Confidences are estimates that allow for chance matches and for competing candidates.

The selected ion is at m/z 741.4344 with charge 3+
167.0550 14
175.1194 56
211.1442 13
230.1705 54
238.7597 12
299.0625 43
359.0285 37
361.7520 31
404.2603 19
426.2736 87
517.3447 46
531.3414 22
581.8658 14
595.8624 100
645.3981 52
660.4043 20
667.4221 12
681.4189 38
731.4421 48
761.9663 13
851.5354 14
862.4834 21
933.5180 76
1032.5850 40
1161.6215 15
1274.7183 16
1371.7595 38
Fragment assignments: y1 +R 175.1194; y6 660.4043; y7 +A 731.4421; y8 +M 862.4834; y9 +A 933.5180; y10 +V 1032.5850; y11 +E 1161.6215; y12 +L 1274.7183; y13 +P 1371.7595; b3 +(+229.16)-K(+229.16)YT 851.5354; b3++ 426.2736; b5++ +PL 531.3414; b6++ +E 595.8624; b7++ +V 645.3981; internal PL 211.1442; cleaved tag 230.1705
Assignment: (+229.16)-K(+229.16)YTPLEVAMATVTALR
How sure: almost certain
Modified residues: a TMT 6/10/11-plex tag on the N-terminus and a TMT 6/10/11-plex tag on K1
Elemental formula: C95[13C]8H174N22[15N]2O27S
Mass error: -4.3 ppm
Cleavages seen: 9 of 15
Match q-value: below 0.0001
Species: Danio rerio
Order taken from the database: K1-T3, T11-L15

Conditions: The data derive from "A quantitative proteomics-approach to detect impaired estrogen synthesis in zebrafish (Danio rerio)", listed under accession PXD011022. In terms of species, the sample is from Danio rerio. For digestion, trypsin was used. Instrument: Q Exactive.